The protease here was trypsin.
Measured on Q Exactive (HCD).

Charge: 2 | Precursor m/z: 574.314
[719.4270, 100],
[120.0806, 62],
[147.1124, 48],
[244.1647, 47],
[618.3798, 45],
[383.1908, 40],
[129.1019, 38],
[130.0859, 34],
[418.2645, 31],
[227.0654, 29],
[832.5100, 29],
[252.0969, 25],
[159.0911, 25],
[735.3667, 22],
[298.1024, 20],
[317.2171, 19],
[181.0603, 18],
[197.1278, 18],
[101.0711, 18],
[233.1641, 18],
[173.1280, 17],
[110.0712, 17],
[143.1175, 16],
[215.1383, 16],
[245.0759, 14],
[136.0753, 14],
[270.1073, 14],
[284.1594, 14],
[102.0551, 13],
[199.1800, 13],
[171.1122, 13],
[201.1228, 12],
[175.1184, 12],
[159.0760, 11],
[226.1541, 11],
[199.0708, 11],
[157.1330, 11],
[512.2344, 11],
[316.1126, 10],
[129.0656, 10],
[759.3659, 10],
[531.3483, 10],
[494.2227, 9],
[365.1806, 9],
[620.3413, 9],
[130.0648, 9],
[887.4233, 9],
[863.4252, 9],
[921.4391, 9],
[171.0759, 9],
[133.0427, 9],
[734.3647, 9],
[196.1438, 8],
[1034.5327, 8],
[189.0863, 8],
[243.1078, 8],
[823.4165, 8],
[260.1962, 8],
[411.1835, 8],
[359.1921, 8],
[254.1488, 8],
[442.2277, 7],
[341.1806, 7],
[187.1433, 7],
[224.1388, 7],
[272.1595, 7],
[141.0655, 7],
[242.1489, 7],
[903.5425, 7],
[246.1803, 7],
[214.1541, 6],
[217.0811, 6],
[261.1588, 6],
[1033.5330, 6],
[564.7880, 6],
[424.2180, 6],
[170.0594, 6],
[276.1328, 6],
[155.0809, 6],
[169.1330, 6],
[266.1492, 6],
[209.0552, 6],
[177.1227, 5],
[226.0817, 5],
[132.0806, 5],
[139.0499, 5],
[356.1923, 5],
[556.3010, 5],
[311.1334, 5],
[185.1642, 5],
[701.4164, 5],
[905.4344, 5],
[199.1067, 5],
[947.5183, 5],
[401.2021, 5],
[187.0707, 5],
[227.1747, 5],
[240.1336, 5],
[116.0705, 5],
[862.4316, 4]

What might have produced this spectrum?
* EN[Deamidated]AITSITGIK | firm

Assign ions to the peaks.
m/z 719.43: y7
m/z 147.11: y1
m/z 618.38: y6
m/z 129.10: y1-H2O
m/z 130.09: y1-NH3
m/z 418.26: y4
m/z 227.07: b2-H2O
m/z 832.51: y8
m/z 298.10: b3-H2O
m/z 317.22: y3
m/z 245.08: b2
m/z 102.06: a1
m/z 512.23: b5-H2O
m/z 316.11: b3
m/z 531.35: y5
m/z 260.20: y2
m/z 411.18: b4-H2O
m/z 359.19: internal-SITG
m/z 254.15: internal-ITG-H2O
m/z 272.16: internal-ITG
m/z 903.54: y9
m/z 217.08: a2
m/z 701.42: y7-H2O
m/z 401.20: internal-N[Deamidated]AIT

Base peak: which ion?
Assignment for m/z 719.4270: y7, i.e. the last 7 residues (TSITGIK), charge 1+.

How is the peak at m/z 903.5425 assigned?
The ion observed at m/z 903.5425 is y9. It represents the last 9 residues (AITSITGIK), charge 1+.

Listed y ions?
y1, y2, y3, y4, y5, y6, y7, y8 and y9.

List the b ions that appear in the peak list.
b2 and b3.